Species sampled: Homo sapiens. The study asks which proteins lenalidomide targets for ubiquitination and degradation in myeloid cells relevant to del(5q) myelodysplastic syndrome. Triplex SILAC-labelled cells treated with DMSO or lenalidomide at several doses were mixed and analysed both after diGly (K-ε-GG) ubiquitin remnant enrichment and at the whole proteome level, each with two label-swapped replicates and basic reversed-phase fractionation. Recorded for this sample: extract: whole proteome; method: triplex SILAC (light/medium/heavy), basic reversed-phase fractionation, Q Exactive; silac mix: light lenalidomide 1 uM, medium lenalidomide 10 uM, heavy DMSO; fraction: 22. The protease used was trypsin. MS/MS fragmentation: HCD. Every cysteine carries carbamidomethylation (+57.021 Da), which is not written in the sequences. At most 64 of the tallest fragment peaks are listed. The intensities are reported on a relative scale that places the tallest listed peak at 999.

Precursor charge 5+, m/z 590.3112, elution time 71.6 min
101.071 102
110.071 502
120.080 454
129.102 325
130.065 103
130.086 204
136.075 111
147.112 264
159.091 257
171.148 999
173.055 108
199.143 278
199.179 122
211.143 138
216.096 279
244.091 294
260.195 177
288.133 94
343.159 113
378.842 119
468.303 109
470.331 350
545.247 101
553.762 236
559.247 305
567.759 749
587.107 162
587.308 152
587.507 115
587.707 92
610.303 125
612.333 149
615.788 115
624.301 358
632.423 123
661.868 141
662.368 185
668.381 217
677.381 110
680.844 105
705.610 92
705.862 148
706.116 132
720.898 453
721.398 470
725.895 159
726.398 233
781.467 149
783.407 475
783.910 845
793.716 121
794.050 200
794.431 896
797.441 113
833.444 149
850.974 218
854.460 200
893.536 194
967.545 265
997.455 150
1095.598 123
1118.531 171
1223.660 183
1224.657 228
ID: KSDVEDHSVHLLFSANRWEQVPLIK - 90%
PTMs: none
Formula: C133H207N37O39
Calculated mass: 2946.5352 Da
Matched intensity: 48%
Cleavages seen: 10 of 24
Measured neutral mass: 2946.520 Da
Residues whose order the peaks leave open: K1-V9, A15-Q20, P22-L23
Annotation:
147.112 y1
260.195 y2
470.331 y4
677.381 y11^2
720.898 y12^2
794.431 y13^2
850.974 y14^2
997.455 b9
567.759 b10^2
378.842 b10^3
624.301 b11^2
680.844 b12^2
793.716 b20^3
129.102 y1-18
130.086 y1-17
668.381 y11-18^2
559.247 b10-17^2
615.788 b11-17^2
211.143 int. PL
101.071 imm. Q
110.071 imm. H
120.080 imm. F
159.091 imm. W
721.398 y12^2 13C
794.050 b20^3 13C